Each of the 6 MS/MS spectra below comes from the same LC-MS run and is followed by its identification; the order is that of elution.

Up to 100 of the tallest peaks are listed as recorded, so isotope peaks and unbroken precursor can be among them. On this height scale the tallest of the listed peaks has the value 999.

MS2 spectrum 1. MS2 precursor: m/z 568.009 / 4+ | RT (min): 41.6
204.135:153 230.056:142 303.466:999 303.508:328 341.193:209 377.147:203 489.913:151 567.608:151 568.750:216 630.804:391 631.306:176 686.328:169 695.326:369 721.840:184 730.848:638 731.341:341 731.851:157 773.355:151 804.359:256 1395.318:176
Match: FNDLTAM(ox)AEELDRENYHGK
How sure: 90%
Cleavages seen: 7 of 18
From protein: Karst, isoform E (kst, A8JNJ6)
Order not fixed by the main ion series: F1-D3, L4-A6, E10-Y16, G18-K19
Fragment annotation: 730.848 y12²⁺, 630.804 y10²⁺, 695.326 y11²⁺, 804.359 y13²⁺, 341.193 y3, 377.147 b3, 721.840 y12-H2O²⁺, 631.306 y10²⁺ 13C, 204.135 y2

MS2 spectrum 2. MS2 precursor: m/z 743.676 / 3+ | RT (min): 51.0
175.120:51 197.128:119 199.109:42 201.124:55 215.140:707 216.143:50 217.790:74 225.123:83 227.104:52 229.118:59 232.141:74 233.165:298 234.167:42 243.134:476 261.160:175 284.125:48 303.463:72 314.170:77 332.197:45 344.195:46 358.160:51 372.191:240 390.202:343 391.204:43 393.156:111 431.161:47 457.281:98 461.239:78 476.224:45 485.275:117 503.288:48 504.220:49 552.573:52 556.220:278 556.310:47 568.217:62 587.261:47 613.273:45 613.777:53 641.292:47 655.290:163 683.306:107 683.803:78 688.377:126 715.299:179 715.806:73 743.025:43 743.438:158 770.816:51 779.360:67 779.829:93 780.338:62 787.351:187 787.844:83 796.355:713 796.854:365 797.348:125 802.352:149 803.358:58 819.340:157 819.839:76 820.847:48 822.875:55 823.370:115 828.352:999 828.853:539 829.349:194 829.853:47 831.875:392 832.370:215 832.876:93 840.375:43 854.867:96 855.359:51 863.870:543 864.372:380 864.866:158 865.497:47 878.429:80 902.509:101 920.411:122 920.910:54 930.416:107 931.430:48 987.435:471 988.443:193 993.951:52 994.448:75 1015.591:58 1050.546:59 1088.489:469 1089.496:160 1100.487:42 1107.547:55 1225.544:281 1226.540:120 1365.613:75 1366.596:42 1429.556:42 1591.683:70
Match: ELFIAPEGM[+15.9949]HTGQFVYC[+58.0055]GR
How sure: 90%
Fragment annotation: 828.352 y14²⁺, 796.355 y14-CH4SO²⁺, 215.140 a2, 863.870 y15²⁺, 828.853 y14²⁺ 13C, 243.134 b2, 987.435 y8, 1088.489 y9, 831.875 y15-CH4SO²⁺, 864.372 y15²⁺ 13C, 796.854 y14-CH4SO²⁺ 13C, 390.202 b3, 233.165 internal LF-CO, 1225.544 y10, 556.220 y4, 372.191 b3-H2O, 832.370 y15-CH4SO²⁺ 13C, 829.349 y14²⁺ 13C2, 988.443 y8 13C, 715.299 y12²⁺, 261.160 internal LF, 655.290 y5, 1089.496 y9 13C, 864.866 y15²⁺ 13C2, 819.340 y14-H2O²⁺, 802.352 y6, 920.411 y16²⁺, 1226.540 y10 13C, 485.275 b4-H2O, 393.156 y3, 683.306 y12-CH4SO²⁺, 930.416 y7, 854.867 y15-H2O²⁺, 832.876 y15-CH4SO²⁺ 13C2, 779.829 y13²⁺, 225.123 b2-H2O, 683.803 y12-CH4SO²⁺ 13C, 819.839 y14-H2O²⁺ 13C, 994.448 y17²⁺ 13C, 232.141 y2, 715.806 y12²⁺ 13C, 779.360 b14-NH3²⁺, 568.217 internal PEGM[+15.9949]H, 780.338 y13²⁺ 13C, 803.358 y6 13C, 920.910 y16²⁺ 13C, 613.777 y10²⁺ 13C, 993.951 y17²⁺, 227.104 internal PE, 770.816 y13-H2O²⁺, 175.120 y1, 216.143 a2 13C, 284.125 internal PEG, 503.288 b4, 431.161 internal PEGM[+15.9949], 556.310 b5-H2O, 829.853 y14²⁺ 13C3, 332.197 internal FIA, 613.273 y10²⁺, 391.204 b3 13C, 234.167 internal LF-CO 13C, 199.109 internal PE-CO

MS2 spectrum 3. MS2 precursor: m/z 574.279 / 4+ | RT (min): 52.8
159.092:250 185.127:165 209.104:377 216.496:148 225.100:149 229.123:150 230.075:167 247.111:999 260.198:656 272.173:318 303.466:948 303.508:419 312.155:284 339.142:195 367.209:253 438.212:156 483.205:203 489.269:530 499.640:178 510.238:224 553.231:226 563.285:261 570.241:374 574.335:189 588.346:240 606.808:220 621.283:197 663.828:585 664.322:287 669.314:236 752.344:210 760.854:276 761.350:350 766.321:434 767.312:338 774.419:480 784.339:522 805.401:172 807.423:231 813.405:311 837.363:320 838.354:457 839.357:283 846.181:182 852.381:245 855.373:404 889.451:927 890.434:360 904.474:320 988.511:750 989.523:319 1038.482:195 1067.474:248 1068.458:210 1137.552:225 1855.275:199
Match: C[+58.0055]LAHSVDALNSHVDWVNDIK
How sure: 90%
Fragment annotation: 247.111 a2, 889.451 y7, 988.511 y8, 260.198 y2, 663.828 y11²⁺, 489.269 y4, 784.339 b7, 774.419 y6, 766.321 b7-H2O, 855.373 b8, 209.104 internal AH, 570.241 b5, 761.350 b14²⁺ 13C, 837.363 b8-H2O, 989.523 y8 13C, 813.405 y14²⁺, 760.854 b14²⁺, 563.285 y9²⁺, 159.092 imm W, 588.346 y5, 669.314 b6, 606.808 y10²⁺, 752.344 b14-NH3²⁺, 483.205 b4, 339.142 internal NSH, 438.212 internal NSHV, 225.100 internal HS

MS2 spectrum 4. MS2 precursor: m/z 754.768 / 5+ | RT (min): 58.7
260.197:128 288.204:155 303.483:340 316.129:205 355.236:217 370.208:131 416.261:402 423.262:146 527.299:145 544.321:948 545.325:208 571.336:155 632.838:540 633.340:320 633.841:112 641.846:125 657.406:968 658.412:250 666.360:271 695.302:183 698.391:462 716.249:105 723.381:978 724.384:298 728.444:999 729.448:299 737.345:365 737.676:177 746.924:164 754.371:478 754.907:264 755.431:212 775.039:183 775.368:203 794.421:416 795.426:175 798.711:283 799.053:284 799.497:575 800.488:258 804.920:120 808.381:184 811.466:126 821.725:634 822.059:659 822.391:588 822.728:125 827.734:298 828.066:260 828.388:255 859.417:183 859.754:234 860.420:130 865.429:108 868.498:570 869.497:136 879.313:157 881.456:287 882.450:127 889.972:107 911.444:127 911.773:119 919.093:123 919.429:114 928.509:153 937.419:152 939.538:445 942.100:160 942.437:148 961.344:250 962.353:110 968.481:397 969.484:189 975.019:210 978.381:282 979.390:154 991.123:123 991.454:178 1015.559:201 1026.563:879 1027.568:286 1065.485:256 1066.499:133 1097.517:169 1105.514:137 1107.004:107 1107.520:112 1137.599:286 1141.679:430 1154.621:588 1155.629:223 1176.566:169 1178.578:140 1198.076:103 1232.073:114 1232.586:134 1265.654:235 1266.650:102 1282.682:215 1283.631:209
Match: LHDDVDLEQIAAESHGHVGADLASLC[+58.0055]SEAALQQIR
How sure: 90%
Fragment annotation: 728.444 y6, 657.406 y5, 544.321 y4, 416.261 y3, 737.345 b21³⁺, 729.448 y6 13C, 827.734 b24³⁺, 798.711 b23³⁺, 828.066 b24³⁺ 13C, 1065.485 b9, 828.388 b15-H2O²⁺, 658.412 y5 13C, 545.325 y4 13C, 775.368 b22³⁺ 13C, 1015.559 y9, 808.381 b7, 775.039 b22³⁺, 695.302 b6, 991.454 b28³⁺ 13C, 737.676 b21³⁺ 13C, 1176.566 y10, 288.204 y2, 928.509 y8, 937.419 b8, 527.299 y4-NH3, 1178.578 b10, 1105.514 b21²⁺, 370.208 internal LQQ, 919.093 b26³⁺, 991.123 b28³⁺, 919.429 b26³⁺ 13C, 1232.073 b24-H2O²⁺, 865.429 b25³⁺

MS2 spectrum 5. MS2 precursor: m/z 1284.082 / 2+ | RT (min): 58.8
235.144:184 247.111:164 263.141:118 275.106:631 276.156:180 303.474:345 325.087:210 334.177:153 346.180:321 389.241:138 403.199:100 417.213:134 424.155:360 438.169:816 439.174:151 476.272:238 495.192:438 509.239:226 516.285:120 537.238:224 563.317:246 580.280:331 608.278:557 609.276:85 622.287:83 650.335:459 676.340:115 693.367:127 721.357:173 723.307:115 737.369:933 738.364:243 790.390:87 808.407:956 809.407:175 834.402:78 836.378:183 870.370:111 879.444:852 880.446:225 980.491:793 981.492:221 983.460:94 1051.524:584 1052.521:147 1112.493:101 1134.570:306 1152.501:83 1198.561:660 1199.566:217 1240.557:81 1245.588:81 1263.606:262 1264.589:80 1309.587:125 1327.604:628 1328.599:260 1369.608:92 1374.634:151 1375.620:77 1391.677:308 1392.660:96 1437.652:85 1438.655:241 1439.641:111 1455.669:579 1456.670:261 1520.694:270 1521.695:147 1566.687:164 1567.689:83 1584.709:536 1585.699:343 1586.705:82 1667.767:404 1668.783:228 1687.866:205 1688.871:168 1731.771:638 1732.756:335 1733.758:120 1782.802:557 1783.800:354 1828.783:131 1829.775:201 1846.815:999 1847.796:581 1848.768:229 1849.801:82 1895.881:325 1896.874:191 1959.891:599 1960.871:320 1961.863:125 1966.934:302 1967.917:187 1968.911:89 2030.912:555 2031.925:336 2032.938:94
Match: LC[+58.0055]YVALDFEQEM[+15.9949]ATAASSSSLEK
How sure: 90%
Fragment annotation: 1846.815 y17, 808.407 y8, 737.369 y7, 879.444 y9, 438.169 b3, 980.491 y10, 1198.561 y12, 1731.771 y16, 275.106 b2, 1327.604 y13, 1959.891 y18, 1051.524 y11, 1455.669 y14, 1782.802 y17-CH4SO, 608.278 b5, 2030.912 y19, 1584.709 y15, 650.335 y6, 495.192 internal C[+58.0055]YVA, 424.155 internal C[+58.0055]YV, 1783.800 y17-CH4SO 13C, 1585.699 y15 13C, 2031.925 y19 13C, 580.280 a5, 1895.881 y18-CH4SO, 1134.570 y12-CH4SO, 1966.934 y19-CH4SO, 1263.606 y13-CH4SO, 1456.670 y14 13C, 1328.599 y13 13C, 1438.655 y14-NH3, 476.272 y4, 880.446 y9 13C, 537.238 b4, 981.492 y10 13C, 1199.566 y12 13C, 325.087 internal C[+58.0055]Y, 1829.775 y17-NH3, 1896.874 y18-CH4SO 13C, 235.144 internal YV-CO, 836.378 b7, 276.156 y2, 809.407 y8 13C, 721.357 b6, 247.111 a2, 1566.687 y15-H2O, 334.177 internal YVA, 439.174 b3 13C, 1052.521 y11 13C, 389.241 y3, 1828.783 y17-H2O, 693.367 a6, 1309.587 y13-H2O, 263.141 internal YV, 1112.493 b9, 983.460 b8, 2032.938 y19 13C2, 1369.608 b11, 790.390 y8-H2O, 609.276 b5 13C, 1437.652 y14-H2O, 1567.689 y15-H2O 13C, 1586.705 y15 13C2, 1240.557 b10

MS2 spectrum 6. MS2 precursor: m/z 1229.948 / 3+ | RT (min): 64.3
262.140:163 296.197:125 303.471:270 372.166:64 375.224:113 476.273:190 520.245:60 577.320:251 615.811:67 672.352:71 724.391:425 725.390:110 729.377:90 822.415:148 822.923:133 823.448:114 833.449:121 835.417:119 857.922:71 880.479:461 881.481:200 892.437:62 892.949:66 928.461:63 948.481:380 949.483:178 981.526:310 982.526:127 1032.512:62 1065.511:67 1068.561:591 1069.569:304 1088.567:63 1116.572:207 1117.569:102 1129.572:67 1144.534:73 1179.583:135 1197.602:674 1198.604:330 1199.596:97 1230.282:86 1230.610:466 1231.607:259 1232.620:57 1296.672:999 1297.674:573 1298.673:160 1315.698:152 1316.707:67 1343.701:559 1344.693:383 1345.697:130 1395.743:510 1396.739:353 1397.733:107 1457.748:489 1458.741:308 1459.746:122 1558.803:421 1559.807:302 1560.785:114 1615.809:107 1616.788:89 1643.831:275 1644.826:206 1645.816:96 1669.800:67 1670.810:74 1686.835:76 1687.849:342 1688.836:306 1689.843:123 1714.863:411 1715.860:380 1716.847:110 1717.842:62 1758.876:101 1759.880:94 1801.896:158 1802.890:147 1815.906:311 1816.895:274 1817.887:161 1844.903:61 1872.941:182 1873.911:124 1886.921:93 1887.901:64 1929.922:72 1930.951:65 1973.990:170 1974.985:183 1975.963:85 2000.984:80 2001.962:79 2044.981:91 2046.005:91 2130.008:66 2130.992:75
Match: ITVFSERDPANINWASAGAEYVVESTGVFTTIDK
How sure: 99%
Cleavages seen: 25 of 33
From protein: Glyceraldehyde-3-phosphate dehydrogenase 1 (Gapdh1, P07486)
Order not fixed by the main ion series: I1-R7, P9-A10, D33-K34
Fragment annotation: 1296.672 y12, 1197.602 y11, 1068.561 y10, 1297.674 y12 13C, 1343.701 b12, 1395.743 y13, 1457.748 b13, 880.479 y8, 724.391 y6, 1558.803 y14, 1714.863 b15, 1344.693 b12 13C, 948.481 b8, 1715.860 b15 13C, 1396.739 y13 13C, 1687.849 y15, 1198.604 y11 13C, 1815.906 y17, 981.526 y9, 1458.741 b13 13C, 1069.569 y10 13C, 1559.807 y14 13C, 1643.831 b14, 1816.895 y17 13C, 577.320 y5, 1116.572 b10, 1644.826 b14 13C, 881.481 y8 13C, 476.273 y4, 1974.985 y19 13C, 1872.941 b17, 949.483 b8 13C, 1973.990 y19, 262.140 y2, 1817.887 y17 13C2, 1298.673 y12 13C2, 1801.896 b16, 1315.698 a12, 822.415 b14²⁺, 1802.890 b16 13C, 1179.583 y11-H2O, 822.923 b14²⁺ 13C, 1345.697 b12 13C2, 982.526 y9 13C, 296.197 b3-H2O, 1459.746 b13 13C2, 833.449 b7, 835.417 y15-H2O²⁺, 823.448 y7, 375.224 y3, 725.390 y6 13C, 1397.733 y13 13C2, 1117.569 b10 13C, 1758.876 y16, 1645.816 b14 13C2, 1759.880 y16 13C, 1886.921 y18, 729.377 b13²⁺, 2000.984 b19, 857.922 b15²⁺, 672.352 b12²⁺, 615.811 b11²⁺, 1316.707 a12 13C, 1065.511 b20²⁺, 2130.008 b20, 372.166 internal NWA, 928.461 b17-NH3²⁺, 892.437 b16-H2O²⁺

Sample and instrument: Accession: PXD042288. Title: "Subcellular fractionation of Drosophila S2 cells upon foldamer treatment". The material is from Drosophila melanogaster. Sample conditions: material: cultured cells; medium: Schneider's Drosophila medium; time: 48 h. Proteins were proteolysed with trypsin. Instrument used: Q Exactive HF. Fragmentation used: HCD.